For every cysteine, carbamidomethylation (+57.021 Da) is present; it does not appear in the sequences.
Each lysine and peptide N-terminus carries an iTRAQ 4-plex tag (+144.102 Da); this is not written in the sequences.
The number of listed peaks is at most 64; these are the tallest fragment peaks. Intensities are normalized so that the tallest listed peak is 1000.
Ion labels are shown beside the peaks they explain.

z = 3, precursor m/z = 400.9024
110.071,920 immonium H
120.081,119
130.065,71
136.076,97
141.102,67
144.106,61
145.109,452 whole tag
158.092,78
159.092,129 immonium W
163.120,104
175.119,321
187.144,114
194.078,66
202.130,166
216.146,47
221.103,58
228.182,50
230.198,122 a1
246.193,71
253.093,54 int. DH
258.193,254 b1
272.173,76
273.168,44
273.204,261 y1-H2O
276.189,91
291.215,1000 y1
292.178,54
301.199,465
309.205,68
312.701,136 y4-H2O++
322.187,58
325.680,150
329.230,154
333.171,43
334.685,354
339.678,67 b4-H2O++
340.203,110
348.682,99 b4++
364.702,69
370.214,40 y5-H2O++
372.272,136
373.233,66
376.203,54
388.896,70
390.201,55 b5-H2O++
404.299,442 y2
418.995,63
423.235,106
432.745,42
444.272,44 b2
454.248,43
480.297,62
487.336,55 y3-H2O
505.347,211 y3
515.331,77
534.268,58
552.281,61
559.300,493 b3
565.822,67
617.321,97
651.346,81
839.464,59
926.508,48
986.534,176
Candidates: {"IWDHTIK": "confident, 99%"}
Monoisotopic mass: 1199.6906 Da; Matched intensity: 51%; Bond coverage: 6 of 6; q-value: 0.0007; Protein's organism: Mus musculus; Neutral mass: 1199.685 Da

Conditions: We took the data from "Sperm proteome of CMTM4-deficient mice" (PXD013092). Species: Mus musculus. Sample details: material: sperm; itraq mix: Cmtm4 knockout and wild type. Cleaved with trypsin. Recorded on Q Exactive.